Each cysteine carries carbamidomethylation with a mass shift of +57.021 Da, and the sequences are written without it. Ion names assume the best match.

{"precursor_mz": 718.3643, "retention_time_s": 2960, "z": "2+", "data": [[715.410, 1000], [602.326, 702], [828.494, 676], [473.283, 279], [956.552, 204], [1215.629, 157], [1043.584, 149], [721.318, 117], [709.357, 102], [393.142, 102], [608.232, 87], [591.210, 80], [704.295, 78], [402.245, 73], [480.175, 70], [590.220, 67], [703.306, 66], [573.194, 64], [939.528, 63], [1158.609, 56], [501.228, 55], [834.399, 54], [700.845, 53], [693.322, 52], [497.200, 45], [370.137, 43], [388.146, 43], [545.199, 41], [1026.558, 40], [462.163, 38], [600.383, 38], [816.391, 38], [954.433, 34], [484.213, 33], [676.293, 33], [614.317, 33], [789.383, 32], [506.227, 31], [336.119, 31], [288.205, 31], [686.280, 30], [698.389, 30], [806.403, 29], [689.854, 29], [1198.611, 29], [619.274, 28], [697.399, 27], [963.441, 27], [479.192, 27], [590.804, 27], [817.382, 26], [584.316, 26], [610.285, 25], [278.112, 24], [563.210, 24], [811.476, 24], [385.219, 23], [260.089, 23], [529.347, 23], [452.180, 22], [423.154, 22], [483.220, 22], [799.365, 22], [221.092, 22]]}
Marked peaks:
288.205,y2
402.245,y3
473.283,y4
602.326,y5
715.410,y6
828.494,y7
956.552,y8
1043.584,y9
1158.609,y10
1215.629,y11
689.854,y12++
221.092,b2
278.112,b3
393.142,b4
480.175,b5
608.232,b6
721.318,b7
834.399,b8
963.441,b9
385.219,y3-NH3
584.316,y5-H2O
697.399,y6-H2O
698.389,y6-NH3
939.528,y8-NH3
1026.558,y9-NH3
1198.611,y11-NH3
462.163,b5-H2O
590.220,b6-H2O
591.210,b6-NH3
703.306,b7-H2O
704.295,b7-NH3
816.391,b8-H2O
452.180,a5
693.322,a7
806.403,a8
709.357,precursor-H2O++
260.089,internal GDS
336.119,internal YGD
388.146,internal GDSQ
423.154,internal YGDS
Top hit: GYGDSQLLEANIR
Confidence in the match: 99%
Elemental formula: C61H98N18O22; Calculated mass: 1434.7103 Da; Error: +2.6 ppm; Share of listed intensity explained: 86%; Cleavages seen: 11 of 12; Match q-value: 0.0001

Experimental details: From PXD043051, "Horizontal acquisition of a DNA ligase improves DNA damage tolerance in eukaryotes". In terms of species, the sample is from Adineta vaga. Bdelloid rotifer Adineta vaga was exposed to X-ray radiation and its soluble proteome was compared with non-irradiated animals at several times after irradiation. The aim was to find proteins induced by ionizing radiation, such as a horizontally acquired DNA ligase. The protease used was trypsin. Instrument: timsTOF Pro.